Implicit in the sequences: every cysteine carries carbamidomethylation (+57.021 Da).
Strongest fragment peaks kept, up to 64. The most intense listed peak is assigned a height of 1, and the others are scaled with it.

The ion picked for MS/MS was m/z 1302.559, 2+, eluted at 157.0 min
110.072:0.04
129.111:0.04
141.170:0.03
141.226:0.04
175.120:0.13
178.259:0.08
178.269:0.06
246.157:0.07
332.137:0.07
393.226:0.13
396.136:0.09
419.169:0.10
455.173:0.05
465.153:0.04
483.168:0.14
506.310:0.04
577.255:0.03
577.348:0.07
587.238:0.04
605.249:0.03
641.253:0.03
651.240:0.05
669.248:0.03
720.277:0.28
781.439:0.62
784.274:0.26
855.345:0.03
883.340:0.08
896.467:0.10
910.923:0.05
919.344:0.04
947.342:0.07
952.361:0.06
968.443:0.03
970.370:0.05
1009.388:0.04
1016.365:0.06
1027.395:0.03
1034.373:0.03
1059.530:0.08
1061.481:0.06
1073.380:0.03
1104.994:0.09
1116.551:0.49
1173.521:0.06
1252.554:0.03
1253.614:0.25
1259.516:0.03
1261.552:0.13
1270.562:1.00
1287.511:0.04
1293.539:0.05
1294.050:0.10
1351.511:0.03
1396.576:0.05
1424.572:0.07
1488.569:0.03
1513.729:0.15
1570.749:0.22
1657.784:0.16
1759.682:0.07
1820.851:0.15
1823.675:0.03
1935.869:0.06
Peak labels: 175.120 y_1 +R; 246.157 y_2 +A; 393.226 y_3 +F; 506.310 y_4 +I; 577.348 y_5 +A; 781.439 y_7 +GF; 896.467 y_8 +D; 1059.530 y_9 +Y; 1116.551 y_10 +G; 1253.614 y_11 +H; 1513.729 y_13 +PY; 1570.749 y_14 +G; 1657.784 y_15 +S; 1820.851 y_16 +Y; 910.923 y_16++; 1935.869 y_17 +D; 968.443 y_17++; 1061.481 y_18++ +W; 1104.994 y_19++ +S; 1173.521 y_20++ +H; 396.136 b_3 +[Gln->pyro-Glu]-QM[Oxidation]H; 483.168 b_4 +S; 669.248 b_5 +W; 784.274 b_6 +D; 947.342 b_7 +Y; 1034.373 b_8 +S; 1351.511 b_11 +GPY; 1488.569 b_12 +H; 1823.675 b_15 +GYD; 332.137 b_3-CH4SO; 419.169 b_4-CH4SO; 465.153 b_4-H2O; 605.249 b_5-CH4SO; 651.240 b_5-H2O; 720.277 b_6-CH4SO; 883.340 b_7-CH4SO; 970.370 b_8-CH4SO; 1016.365 b_8-H2O; 1027.395 b_9-CH4SO; 1073.380 b_9-H2O; 1287.511 b_11-CH4SO; 1424.572 b_12-CH4SO; 1759.682 b_15-CH4SO; 455.173 a_4; 641.253 a_5; 919.344 a_7; 1270.562 prec-CH4SO++; 1294.050 prec-NH3++; 110.072 imm H
Rank 1: [Gln->pyro-Glu]-QM[Oxidation]HSWDYSGPYHGYDGFAIFAR (confidence 0.99)
Theoretical neutral mass: 2603.0964 Da; Intensity explained: 89%; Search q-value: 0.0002; Measured neutral mass: 2603.103 Da; Order not shown by the fragments: Q1-M2, P10-Y11, G16-F17

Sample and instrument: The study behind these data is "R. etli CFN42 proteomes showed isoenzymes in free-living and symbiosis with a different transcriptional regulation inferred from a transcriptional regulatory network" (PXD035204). Sample species: Rhizobium etli CFN 42. Sample details: strain: CFN42; material: bacteroids from root nodules; setting: symbiosis with Phaseolus vulgaris; time: 18 days post-inoculation. Protease used: trypsin. For these measurements the instrument was LTQ and fragmentation was done by HCD.